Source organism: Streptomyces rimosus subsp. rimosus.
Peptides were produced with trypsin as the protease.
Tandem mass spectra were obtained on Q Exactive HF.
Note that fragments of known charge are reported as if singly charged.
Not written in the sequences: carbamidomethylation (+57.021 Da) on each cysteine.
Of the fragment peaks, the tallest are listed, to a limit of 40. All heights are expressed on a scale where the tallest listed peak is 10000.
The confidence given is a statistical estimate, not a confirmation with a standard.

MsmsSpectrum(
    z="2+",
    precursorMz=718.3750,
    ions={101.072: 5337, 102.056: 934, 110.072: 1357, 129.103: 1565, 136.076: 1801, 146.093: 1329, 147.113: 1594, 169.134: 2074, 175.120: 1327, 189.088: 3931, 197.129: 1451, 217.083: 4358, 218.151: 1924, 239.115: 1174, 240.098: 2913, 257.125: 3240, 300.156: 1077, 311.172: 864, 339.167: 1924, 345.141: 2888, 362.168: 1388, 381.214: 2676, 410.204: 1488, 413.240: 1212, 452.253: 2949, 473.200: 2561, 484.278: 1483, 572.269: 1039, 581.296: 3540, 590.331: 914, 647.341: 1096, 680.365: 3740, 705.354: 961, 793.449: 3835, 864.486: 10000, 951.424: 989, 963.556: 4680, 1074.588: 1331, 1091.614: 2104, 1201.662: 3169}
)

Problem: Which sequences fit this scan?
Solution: SEQQVALVEAYAK (99%)

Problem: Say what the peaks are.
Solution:
  101.072 immonium Q
  102.056 immonium E
  129.103 y_1-H2O
  136.076 immonium Y
  147.113 y_1
  189.088 a_2
  217.083 b_2
  218.151 y_2
  257.125 int. QQ
  300.156 int. VEA
  345.141 b_3
  381.214 y_3
  413.240 int. ALVE
  452.253 y_4
  473.200 b_4
  572.269 b_5
  581.296 y_5
  680.365 y_6
  793.449 y_7
  864.486 y_8
  963.556 y_9
  1074.588 y_10-NH3
  1091.614 y_10
  1201.662 y_11-H2O

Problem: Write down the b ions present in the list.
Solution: b2, b3, b4 and b5.